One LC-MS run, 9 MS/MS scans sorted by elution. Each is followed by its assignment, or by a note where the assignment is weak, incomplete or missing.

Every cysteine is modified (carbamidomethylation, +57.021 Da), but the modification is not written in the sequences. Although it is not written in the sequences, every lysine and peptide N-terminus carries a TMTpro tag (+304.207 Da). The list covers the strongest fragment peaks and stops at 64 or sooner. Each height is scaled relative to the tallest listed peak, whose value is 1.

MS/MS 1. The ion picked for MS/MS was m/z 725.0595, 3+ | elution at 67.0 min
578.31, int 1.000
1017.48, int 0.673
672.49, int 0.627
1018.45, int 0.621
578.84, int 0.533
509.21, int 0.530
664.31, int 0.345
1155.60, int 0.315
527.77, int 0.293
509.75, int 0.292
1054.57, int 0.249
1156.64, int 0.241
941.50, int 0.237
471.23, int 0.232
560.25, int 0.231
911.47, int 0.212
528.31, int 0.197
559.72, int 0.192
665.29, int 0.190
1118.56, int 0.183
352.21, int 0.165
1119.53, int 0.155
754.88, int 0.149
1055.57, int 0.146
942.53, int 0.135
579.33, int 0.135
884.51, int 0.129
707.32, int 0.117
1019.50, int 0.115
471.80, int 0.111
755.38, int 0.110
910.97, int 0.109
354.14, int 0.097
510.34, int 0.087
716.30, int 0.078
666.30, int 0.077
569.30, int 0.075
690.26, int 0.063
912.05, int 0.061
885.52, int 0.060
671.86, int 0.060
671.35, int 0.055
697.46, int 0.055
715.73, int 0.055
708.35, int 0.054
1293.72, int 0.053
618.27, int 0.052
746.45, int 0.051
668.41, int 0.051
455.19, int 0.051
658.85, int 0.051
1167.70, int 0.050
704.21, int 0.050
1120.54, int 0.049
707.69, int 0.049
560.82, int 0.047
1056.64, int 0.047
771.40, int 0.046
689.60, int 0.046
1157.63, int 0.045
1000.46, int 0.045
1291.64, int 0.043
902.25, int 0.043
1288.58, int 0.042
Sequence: YTTTLGITPQQPSGAPVH isolated at M+1
Probability: 90%
Calculated monoisotopic mass: 2171.1547 Da
Cleavages seen: 8 of 17
Order not shown by the fragments: Y1-T2, P9-Q11, P12-A15, P16-H18
Explained peaks:
352.21,y3
471.23,b6^2
509.21,y10^2
527.77,b7^2
560.25,y11^2
569.30,b2
578.31,b8^2
664.31,y7
665.29,y7+i
754.88,b11^2
771.40,b4
884.51,b5
885.52,b5+i
911.47,b15^2
941.50,b6
942.53,b6+i
1017.48,y10
1054.57,b7
1055.57,b7+i
1118.56,y11
1119.53,y11+i
1155.60,b8
1156.64,b8+i
1288.58,y13

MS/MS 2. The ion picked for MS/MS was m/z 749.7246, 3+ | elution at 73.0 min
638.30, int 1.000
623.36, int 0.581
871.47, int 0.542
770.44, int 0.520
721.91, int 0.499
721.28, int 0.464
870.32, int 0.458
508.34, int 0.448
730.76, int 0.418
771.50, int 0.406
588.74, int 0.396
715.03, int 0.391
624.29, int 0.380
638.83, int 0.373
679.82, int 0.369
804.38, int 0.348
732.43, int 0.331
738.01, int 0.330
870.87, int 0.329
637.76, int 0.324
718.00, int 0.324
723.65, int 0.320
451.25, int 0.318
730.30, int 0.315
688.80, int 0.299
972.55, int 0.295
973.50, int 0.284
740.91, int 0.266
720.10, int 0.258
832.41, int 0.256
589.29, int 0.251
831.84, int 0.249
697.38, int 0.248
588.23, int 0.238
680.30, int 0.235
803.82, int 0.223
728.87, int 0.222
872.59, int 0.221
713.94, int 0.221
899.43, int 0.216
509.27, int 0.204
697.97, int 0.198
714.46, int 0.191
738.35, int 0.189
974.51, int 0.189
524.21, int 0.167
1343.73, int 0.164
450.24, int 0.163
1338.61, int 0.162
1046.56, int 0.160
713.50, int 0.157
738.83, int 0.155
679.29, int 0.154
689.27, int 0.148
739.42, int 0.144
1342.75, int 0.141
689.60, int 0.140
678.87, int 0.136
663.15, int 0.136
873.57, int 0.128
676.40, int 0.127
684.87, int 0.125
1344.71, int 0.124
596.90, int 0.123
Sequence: NDIDHFEVTTFDGK isolated at M+1
Probability: 98%
Calculated monoisotopic mass: 2245.1512 Da
Cleavages seen: 9 of 13
Order not shown by the fragments: N1-H5
Explained peaks:
450.24,b5^2
451.25,y1
508.34,y2
509.27,y2+i
524.21,b6^2
588.74,b7^2
623.36,y3
638.30,b8^2
679.29,b9-H2O^2
688.80,b9^2
770.44,y4
870.32,b12^2
871.47,y5
872.59,y5+i
899.43,b5
972.55,y6
1046.56,b6

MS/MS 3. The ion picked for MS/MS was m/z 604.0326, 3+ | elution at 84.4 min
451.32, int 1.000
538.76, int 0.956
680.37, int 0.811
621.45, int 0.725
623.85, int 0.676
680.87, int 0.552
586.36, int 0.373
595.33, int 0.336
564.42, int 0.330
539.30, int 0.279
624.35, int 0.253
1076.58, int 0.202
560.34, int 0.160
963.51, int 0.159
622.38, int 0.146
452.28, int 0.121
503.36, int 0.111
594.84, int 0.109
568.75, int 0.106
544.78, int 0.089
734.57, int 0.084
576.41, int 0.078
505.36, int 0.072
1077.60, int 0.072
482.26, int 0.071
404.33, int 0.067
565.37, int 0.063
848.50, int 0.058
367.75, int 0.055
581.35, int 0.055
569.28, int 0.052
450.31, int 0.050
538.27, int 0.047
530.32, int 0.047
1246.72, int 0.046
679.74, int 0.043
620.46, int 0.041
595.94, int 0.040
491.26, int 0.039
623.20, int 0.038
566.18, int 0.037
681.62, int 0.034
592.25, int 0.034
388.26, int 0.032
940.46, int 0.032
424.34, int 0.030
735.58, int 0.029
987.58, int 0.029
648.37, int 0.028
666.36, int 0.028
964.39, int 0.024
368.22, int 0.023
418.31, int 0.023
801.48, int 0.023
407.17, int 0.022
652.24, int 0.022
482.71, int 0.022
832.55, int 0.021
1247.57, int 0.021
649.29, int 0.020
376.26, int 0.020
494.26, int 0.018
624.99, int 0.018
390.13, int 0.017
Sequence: VN(deam)ETVDIIGIK
Probability: 95%
Calculated monoisotopic mass: 1809.0745 Da
Precursor error: +0.8 ppm
Cleavages seen: 8 of 10
Order not shown by the fragments: N2-E3, T4-V5
Explained peaks:
367.75,y4^2
376.26,a1
404.33,b1
424.34,y5^2
451.32,y1
452.28,y1+i
491.26,a2
538.76,b7^2
564.42,y2
565.37,y2+i
586.36,b8-H2O^2
595.33,b8^2
620.46,a3
621.45,y3
622.38,y3+i
623.85,b9^2
648.37,b3
680.37,b10^2
734.57,y4
735.58,y4+i
848.50,b5
963.51,b6
964.39,b6+i
1076.58,b7
1077.60,b7+i
1246.72,b9
1247.57,b9+i

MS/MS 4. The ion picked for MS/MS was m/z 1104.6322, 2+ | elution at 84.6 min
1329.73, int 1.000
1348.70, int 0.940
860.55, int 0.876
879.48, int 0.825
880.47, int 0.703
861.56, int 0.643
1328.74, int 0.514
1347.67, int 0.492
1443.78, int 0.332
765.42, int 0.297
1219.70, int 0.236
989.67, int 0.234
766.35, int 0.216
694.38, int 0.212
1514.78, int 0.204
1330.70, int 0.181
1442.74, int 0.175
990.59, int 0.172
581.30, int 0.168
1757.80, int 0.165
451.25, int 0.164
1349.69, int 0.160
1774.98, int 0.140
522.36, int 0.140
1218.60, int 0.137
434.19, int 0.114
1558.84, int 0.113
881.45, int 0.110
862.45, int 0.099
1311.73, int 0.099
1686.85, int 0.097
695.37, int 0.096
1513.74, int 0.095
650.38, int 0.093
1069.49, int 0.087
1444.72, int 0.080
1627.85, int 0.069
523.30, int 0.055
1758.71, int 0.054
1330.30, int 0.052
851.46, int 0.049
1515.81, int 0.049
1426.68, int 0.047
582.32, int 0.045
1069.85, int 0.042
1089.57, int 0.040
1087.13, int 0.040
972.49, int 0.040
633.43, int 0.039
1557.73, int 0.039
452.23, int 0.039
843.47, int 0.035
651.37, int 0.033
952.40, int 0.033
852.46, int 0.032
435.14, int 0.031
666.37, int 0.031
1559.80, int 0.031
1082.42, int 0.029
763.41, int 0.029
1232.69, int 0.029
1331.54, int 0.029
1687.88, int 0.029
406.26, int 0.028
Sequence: EFLAN(deam)PELEPLQAK
Probability: 85%
Calculated monoisotopic mass: 2207.2335 Da
Precursor error: +7.4 ppm
Cleavages seen: 11 of 13
Order not shown by the fragments: P6-L8
Explained peaks:
406.26,a1
434.19,b1
435.14,b1+i
451.25,y1
452.23,y1+i
522.36,y2
523.30,y2+i
581.30,b2
582.32,b2+i
633.43,y3-NH3
650.38,y3
651.37,y3+i
666.37,a3
694.38,b3
695.37,b3+i
763.41,y4
765.42,b4
843.47,y5-NH3
860.55,y5
972.49,y6-NH3
989.67,y6
990.59,y6+i
1089.57,b7-NH3
1219.70,b8
1311.73,y9-NH3
1328.74,y9
1348.70,b9
1349.69,b9+i
1426.68,y10-NH3
1443.78,y10
1444.72,y10+i
1514.78,y11
1515.81,y11+i
1558.84,b11
1559.80,b11+i
1627.85,y12
1686.85,b12
1687.88,b12+i
1757.80,b13
1758.71,b13+i
1774.98,y13

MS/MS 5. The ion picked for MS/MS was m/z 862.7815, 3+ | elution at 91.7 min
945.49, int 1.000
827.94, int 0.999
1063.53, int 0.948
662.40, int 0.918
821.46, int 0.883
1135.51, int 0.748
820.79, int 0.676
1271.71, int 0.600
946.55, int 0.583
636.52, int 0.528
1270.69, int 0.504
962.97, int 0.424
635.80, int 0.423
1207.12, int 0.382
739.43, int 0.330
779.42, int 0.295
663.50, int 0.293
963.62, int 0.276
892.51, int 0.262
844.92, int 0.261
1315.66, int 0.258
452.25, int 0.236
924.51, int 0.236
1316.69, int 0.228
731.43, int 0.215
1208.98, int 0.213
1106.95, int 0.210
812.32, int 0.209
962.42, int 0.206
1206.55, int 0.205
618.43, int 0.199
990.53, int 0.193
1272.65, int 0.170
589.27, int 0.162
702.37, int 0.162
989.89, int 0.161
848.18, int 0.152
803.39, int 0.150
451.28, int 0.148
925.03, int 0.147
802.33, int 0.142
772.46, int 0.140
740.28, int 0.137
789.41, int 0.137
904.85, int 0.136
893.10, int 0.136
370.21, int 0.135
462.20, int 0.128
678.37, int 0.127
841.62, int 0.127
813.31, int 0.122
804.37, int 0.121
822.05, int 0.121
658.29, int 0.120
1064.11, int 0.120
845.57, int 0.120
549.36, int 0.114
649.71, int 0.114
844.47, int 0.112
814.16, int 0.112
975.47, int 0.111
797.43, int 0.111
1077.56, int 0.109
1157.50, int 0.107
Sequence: M(ox)PIPWPGSEPEQLTLDDIAR isolated at M+1
Probability: 90%
Calculated monoisotopic mass: 2584.3168 Da
Cleavages seen: 9 of 19
Order not shown by the fragments: P4-W5, G7-E9, P10-L13, D16-R20
Explained peaks:
452.25,b1
549.36,b2
589.27,y5
635.80,y11^2
662.40,b3
663.50,b3+i
702.37,y6
731.43,a4
772.46,y14^2
803.39,y7
820.79,y15^2
945.49,b5
946.55,b5+i
962.97,y17^2
1270.69,y11
1315.66,b9
1316.69,b9+i

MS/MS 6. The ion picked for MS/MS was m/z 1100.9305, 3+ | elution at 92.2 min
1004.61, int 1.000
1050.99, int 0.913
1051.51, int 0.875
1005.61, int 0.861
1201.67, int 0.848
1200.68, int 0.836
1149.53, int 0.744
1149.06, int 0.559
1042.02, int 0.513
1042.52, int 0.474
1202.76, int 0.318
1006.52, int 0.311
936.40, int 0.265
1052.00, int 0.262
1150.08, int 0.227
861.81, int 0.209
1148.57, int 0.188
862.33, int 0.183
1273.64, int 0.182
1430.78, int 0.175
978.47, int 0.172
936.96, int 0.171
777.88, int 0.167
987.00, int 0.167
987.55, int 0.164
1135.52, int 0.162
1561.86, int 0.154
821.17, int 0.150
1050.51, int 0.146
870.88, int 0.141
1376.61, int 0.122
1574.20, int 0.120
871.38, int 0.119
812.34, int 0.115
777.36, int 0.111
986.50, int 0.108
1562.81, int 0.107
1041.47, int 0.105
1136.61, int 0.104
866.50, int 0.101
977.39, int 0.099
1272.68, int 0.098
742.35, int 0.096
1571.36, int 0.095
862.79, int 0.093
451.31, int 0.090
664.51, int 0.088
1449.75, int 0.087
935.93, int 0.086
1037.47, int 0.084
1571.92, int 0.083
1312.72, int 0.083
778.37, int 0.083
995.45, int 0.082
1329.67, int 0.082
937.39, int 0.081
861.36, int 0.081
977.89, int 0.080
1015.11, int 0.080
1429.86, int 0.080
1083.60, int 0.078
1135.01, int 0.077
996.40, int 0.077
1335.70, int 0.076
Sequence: VEVSFPGDHPLASVMTQ(deam)PVPGWNVK
Probability: 45%
Other candidates: VEVSFPGDHPLASVMTQPVPGWN(deam)VK (30%); VEVSFPGDHPLASVMTQPVPGWNVK isolated at M+1 (15%)
Deamidation and a 13C precursor both add about 1 Da.
Explained peaks, assuming the first:
451.31,y1
664.51,y3
777.88,b12^2
821.17,b13^2
866.50,b5
870.88,b14^2
936.40,b15^2
987.00,b16^2
987.55,y6-NH3
1004.61,y6
1015.11,y16^2
1042.02,b17-H2O^2
1050.99,b17^2
1083.60,y17^2
1135.52,b8
1136.61,b8+i
1149.53,b19^2
1200.68,y8
1272.68,b9
1312.72,y9-NH3
1329.67,y9
1430.78,y10
1561.86,y11
1562.81,y11+i

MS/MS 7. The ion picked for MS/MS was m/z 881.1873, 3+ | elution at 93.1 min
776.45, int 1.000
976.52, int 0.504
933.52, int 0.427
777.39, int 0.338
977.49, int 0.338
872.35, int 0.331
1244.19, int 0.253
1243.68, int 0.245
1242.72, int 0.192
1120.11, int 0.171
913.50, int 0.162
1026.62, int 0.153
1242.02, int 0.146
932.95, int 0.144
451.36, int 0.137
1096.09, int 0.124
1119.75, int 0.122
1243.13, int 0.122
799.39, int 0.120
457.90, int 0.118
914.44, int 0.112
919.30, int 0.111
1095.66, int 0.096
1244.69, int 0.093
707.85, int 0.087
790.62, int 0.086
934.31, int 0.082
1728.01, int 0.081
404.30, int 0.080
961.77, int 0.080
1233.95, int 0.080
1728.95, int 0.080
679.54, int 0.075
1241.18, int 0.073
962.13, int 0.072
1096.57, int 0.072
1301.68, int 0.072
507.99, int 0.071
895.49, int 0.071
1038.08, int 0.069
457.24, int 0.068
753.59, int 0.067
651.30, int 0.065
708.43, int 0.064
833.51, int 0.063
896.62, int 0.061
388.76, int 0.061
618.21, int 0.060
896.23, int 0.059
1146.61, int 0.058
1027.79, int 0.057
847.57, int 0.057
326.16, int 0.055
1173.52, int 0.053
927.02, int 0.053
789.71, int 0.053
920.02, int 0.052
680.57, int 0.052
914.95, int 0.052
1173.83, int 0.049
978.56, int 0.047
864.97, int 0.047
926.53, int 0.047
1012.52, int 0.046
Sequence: VTLTAGEPVEISLLHPLDK isolated at M+1
Probability: 99%
Calculated monoisotopic mass: 2639.5395 Da
Cleavages seen: 14 of 18
Order not shown by the fragments: T2-L3, P8-E10, S12-L13
Explained peaks:
388.76,y4^2
404.30,b1
451.36,y1
457.24,y5^2
651.30,b10^2
679.54,y3
707.85,b11^2
776.45,y4
777.39,y4+i
799.39,b13-H2O^2 or b13-NH3^2
847.57,b6
864.97,b14^2
895.49,y5-H2O
913.50,y5
914.44,y5+i
926.53,y14^2
933.52,b15^2
961.77,y15^2
976.52,b7
977.49,b7+i
1012.52,y16^2
1026.62,y6
1027.79,y6+i
1038.08,b17^2
1096.09,b18^2
1301.68,b10
1728.01,b14
1728.95,b14+i

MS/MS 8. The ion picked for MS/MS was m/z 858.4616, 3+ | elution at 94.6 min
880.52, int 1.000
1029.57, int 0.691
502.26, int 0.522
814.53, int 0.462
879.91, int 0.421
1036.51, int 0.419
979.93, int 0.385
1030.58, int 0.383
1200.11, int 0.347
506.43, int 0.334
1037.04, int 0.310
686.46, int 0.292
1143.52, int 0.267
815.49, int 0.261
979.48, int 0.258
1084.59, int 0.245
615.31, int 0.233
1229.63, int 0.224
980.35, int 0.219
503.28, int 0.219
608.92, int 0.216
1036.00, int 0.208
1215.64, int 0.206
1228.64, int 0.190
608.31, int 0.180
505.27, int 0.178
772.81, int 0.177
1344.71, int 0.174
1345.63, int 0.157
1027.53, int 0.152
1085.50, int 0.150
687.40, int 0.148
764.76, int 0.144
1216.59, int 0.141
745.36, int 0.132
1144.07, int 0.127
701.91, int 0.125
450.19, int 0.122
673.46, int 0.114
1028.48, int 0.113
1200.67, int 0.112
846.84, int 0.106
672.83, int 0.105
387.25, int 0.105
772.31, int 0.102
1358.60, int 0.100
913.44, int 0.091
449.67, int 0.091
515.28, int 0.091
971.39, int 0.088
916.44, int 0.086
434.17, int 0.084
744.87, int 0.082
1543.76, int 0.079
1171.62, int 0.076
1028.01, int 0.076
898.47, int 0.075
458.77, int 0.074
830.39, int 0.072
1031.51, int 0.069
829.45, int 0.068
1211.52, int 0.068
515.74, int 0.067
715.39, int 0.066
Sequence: EAPLNSIWEGSGNVQALDVLR isolated at M+1
Probability: 99%
Calculated monoisotopic mass: 2571.3618 Da
Cleavages seen: 19 of 20
Order not shown by the fragments: P3-L4
Explained peaks:
387.25,y3
434.17,b1
458.77,b6^2
502.26,y4
503.28,y4+i
505.27,b2
608.31,b8^2
615.31,y5
672.83,b9^2
686.46,y6
687.40,y6+i
715.39,b4
745.36,b11^2
772.31,y14^2
814.53,y7
815.49,y7+i
829.45,b5
830.39,b13^2
879.91,b14^2
898.47,b6-H2O
913.44,y8
916.44,b6
979.93,b16^2
1027.53,y9
1029.57,b7
1030.58,b7+i
1036.51,b17^2
1084.59,y10
1085.50,y10+i
1143.52,b19^2
1171.62,y11
1200.11,b20^2
1211.52,y12-NH3
1215.64,b8
1216.59,b8+i
1228.64,y12
1344.71,b9
1345.63,b9+i
1543.76,y14

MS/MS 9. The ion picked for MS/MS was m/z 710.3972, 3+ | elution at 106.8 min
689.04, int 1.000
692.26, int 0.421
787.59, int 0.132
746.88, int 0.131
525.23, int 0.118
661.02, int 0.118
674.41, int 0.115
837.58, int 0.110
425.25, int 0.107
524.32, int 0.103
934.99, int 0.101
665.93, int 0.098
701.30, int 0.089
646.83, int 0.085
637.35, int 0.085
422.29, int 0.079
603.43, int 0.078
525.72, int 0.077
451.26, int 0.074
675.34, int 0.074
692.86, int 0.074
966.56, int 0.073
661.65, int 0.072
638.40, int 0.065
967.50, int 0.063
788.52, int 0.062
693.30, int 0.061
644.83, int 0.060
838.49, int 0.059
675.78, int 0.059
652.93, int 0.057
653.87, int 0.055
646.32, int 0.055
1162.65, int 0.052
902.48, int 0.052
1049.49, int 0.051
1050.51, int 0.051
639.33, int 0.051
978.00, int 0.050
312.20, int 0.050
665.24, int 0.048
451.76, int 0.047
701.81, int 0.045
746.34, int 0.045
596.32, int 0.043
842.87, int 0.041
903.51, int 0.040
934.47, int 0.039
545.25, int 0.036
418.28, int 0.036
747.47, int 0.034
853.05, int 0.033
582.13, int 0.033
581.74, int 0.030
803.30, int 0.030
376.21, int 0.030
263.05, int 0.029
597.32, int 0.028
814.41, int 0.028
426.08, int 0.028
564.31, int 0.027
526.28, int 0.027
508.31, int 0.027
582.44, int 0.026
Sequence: LGQALDM(ox)LEEALVLHR isolated at M+1
Probability: 99%
Calculated monoisotopic mass: 2127.1683 Da
Cleavages seen: 12 of 15
Order not shown by the fragments: G2-Q3, E10-A11, H15-R16
Explained peaks:
312.20,y2
418.28,b1
425.25,y3
426.08,y3+i
524.32,y4
525.23,b7^2
603.43,b3
637.35,y5
646.83,b9^2
674.41,b4
746.88,b11^2
787.59,b5
788.52,b5+i
837.58,y7
838.49,y7+i
902.48,b6
966.56,y8
1049.49,b7
1162.65,b8

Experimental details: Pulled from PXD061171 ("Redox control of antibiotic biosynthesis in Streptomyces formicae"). This sample is of Streptomyces formicae origin. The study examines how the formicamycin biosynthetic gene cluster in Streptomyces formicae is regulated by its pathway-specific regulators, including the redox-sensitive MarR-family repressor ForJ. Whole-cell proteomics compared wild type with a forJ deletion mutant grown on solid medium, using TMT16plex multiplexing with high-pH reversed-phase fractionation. The sample: material: whole-cell biomass; medium: SFM agar; time: 5 days growth. Proteins were proteolysed with trypsin. Spectra were acquired by CID fragmentation; the instrument was Orbitrap Eclipse. MS2 resolution: low (0.5 m/z tolerance).